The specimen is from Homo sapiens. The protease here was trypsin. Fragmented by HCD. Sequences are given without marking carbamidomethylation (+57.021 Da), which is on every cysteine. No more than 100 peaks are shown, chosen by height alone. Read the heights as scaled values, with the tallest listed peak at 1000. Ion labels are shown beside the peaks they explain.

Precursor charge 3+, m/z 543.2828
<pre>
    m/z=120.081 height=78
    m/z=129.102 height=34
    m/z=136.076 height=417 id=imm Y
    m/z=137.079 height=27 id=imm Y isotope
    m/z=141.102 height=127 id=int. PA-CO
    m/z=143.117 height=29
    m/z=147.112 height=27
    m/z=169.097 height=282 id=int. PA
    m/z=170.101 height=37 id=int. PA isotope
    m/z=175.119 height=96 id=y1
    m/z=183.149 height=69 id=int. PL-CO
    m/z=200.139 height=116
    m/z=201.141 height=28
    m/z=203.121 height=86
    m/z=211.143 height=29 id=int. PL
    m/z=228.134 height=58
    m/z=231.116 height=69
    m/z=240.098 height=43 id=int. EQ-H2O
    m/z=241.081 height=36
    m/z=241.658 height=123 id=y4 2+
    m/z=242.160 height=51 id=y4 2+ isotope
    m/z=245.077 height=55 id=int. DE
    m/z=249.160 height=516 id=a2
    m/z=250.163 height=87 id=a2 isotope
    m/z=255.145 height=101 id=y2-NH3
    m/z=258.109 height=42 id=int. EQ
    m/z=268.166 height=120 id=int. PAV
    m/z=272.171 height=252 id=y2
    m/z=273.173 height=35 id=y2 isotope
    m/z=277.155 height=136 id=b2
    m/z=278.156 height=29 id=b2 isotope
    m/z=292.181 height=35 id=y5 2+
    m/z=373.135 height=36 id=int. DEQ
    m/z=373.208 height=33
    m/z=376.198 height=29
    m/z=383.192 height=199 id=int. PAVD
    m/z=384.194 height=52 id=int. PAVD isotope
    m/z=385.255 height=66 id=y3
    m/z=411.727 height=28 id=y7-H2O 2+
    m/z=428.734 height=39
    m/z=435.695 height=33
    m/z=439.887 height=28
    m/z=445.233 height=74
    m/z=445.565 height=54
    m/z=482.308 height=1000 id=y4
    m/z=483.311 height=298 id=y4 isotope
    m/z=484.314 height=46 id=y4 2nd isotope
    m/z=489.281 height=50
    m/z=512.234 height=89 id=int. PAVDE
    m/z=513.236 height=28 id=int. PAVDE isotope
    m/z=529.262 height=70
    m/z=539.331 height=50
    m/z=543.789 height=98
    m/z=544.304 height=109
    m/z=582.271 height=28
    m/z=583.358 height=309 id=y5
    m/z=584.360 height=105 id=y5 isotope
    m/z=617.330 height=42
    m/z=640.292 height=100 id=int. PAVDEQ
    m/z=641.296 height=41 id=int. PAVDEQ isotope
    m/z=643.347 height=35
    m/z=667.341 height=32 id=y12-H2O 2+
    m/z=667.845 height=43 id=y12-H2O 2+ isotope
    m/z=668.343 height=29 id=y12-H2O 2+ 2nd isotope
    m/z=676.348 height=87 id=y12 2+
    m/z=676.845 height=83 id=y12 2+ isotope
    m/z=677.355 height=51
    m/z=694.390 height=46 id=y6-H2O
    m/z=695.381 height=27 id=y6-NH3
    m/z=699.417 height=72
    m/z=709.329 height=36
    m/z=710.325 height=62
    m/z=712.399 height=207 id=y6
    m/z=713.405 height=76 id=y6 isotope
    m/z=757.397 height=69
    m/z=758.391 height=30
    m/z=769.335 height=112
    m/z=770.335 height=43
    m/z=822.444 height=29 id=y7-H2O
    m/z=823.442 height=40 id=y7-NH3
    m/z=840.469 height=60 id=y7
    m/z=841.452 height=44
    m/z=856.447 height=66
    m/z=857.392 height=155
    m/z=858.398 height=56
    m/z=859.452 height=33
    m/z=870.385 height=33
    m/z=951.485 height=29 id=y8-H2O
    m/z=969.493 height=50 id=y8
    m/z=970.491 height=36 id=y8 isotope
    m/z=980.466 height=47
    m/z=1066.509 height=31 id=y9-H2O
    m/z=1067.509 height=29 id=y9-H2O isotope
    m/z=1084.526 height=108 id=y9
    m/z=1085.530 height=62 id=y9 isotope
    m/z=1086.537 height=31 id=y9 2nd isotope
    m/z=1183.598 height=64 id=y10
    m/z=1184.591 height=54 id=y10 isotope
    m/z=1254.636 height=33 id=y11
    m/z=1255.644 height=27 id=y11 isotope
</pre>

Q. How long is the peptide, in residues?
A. 14 residues in total.

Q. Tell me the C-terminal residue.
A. It is arginine (R).

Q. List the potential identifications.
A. LYPAVDEQETPLPR (confidence 99%)

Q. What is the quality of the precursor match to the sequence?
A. That is an error of +0.8 ppm, since the calculated m/z is 543.2824.

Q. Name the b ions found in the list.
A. b2.